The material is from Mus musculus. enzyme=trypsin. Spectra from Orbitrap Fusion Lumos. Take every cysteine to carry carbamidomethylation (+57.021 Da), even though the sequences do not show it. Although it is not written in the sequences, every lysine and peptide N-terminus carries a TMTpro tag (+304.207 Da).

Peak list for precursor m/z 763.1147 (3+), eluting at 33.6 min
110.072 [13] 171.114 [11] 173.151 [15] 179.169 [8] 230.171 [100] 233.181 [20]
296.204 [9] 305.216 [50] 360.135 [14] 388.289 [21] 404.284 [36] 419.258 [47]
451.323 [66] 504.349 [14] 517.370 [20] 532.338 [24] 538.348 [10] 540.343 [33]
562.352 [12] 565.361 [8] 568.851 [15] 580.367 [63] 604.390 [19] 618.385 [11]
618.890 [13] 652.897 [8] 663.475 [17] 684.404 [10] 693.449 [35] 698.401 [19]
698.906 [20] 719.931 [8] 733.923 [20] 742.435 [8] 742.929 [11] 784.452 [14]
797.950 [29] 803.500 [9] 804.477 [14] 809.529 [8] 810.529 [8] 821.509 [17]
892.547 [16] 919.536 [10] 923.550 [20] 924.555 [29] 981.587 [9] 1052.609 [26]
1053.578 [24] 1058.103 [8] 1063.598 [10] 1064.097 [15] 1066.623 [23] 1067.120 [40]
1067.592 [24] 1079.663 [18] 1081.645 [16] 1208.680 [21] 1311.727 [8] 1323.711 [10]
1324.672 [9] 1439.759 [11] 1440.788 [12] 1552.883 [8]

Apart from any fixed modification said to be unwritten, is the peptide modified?
No, there is none to report.

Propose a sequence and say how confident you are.
NIKDGVCAQIEK 99%

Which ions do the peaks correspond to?
451.323 [y_1] | 580.367 [y_2] | 305.216 [cleaved tag] | 419.258 [b_1] | 693.449 [y_3] | 540.343 [b_4^2] | 797.950 [b_9^2] | 532.338 [b_2] | 1208.680 [y_8] | 733.923 [b_8^2] | 698.906 [b_7^2 isotope] | 698.401 [b_7^2] | 1079.663 [b_4] | 821.509 [y_4] | 892.547 [y_5] | 568.851 [b_5^2] | 360.135 [int CAQ] | 804.477 [y_4-NH3] | 504.349 [a_2] | 618.890 [b_6^2 isotope] | 562.352 [y_2-H2O] | 618.385 [b_6^2] | 1323.711 [y_9] | 803.500 [y_4-H2O]